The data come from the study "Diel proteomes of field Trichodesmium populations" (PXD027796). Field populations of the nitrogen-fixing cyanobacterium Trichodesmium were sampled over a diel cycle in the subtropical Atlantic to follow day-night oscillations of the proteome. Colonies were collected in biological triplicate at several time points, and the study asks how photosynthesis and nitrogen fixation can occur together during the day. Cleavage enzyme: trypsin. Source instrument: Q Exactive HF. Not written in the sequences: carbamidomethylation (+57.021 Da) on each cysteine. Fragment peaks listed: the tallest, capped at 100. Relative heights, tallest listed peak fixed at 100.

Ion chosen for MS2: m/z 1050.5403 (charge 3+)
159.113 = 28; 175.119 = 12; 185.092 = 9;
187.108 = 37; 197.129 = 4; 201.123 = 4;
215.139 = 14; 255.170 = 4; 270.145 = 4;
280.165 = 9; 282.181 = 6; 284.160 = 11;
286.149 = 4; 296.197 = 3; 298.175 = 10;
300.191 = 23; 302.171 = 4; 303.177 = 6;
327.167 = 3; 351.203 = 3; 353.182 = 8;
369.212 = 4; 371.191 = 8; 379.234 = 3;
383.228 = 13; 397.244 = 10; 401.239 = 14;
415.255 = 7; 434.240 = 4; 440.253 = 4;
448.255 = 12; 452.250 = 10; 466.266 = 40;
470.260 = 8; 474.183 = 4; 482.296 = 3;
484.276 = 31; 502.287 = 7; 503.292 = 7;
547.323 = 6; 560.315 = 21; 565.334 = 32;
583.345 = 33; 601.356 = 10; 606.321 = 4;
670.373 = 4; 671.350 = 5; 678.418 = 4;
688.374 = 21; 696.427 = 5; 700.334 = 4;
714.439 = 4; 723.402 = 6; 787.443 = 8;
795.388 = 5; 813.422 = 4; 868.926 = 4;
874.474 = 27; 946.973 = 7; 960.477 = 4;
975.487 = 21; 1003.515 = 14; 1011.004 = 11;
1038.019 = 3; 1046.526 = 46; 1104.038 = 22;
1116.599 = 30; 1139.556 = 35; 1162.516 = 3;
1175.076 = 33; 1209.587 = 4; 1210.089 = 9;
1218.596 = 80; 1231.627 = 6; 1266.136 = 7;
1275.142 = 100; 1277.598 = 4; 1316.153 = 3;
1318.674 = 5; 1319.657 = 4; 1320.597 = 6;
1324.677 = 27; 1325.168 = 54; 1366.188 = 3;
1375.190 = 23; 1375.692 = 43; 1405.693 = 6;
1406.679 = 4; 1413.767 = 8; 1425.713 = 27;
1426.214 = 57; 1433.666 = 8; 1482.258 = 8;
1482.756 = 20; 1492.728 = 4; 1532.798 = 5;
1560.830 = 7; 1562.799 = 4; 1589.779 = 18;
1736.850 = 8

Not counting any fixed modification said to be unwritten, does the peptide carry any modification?
No, nothing to report.

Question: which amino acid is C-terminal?
Arginine, R.

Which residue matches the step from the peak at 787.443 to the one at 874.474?
Spacing 87.031 -> serine (S), residue mass 87.032.

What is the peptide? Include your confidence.
SVITTVVTAADAAGRFPSSSDLESVQGSIQR
Confidence: 99%
Could also be: none

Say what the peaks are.
159.11: a2
175.12: y1
185.09: internal PS
187.11: b2
197.13: internal IT-H2O
201.12: internal TV
215.14: internal IT
282.18: b3-H2O
284.16: internal TTV-H2O
286.15: y2-NH3
300.19: b3
302.17: internal TTV
303.18: y2
383.23: b4-H2O
401.24: b4
415.26: internal VITT
474.18: internal PSSSD
484.28: b5-H2O
502.29: b5
503.29: y4
560.32: y5
583.35: b6-H2O
601.36: b6
671.35: y6-NH3
688.37: y6
787.44: y7
795.39: y15²⁺
868.93: y16²⁺
874.47: y8
946.97: y17²⁺
975.49: y18²⁺
1003.52: y9
1011.00: y19²⁺
1038.02: y20-NH3²⁺
1046.53: y20²⁺
1104.04: y21²⁺
1116.60: y10
1139.56: y22²⁺
1175.08: y23²⁺
1231.63: y11
1266.14: y25-H2O²⁺
1275.14: y25²⁺
1316.15: y26-NH3²⁺
1324.68: y26²⁺
1325.17: y26²⁺ iso1
1366.19: y27-H2O²⁺
1375.19: y27²⁺
1375.69: y27²⁺ iso1
1405.69: y13
1413.77: b15
1425.71: y28²⁺
1426.21: y28²⁺ iso1
1482.26: y29²⁺
1482.76: y29²⁺ iso1
1492.73: y14
1560.83: b16
1589.78: y15
1736.85: y16

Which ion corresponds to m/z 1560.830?
The peak at m/z 1560.830 is the ion b16, which here means the first 16 residues (SVITTVVTAADAAGRF), charge 1+.

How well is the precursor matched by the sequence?
The calculated m/z is 1050.5406, so the error is -0.3 ppm.

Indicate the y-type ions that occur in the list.
y1, y2, y4, y5, y6, y7, y8, y9, y10, y11, y13, y14, y15, y16, y17, y18, y19, y20, y21, y22, y23, y25, y26, y27, y28 and y29.

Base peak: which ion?
The peak at m/z 1275.142 is assigned to y25²⁺, which represents the last 25 residues (VTAADAAGRFPSSSDLESVQGSIQR), charge 2+.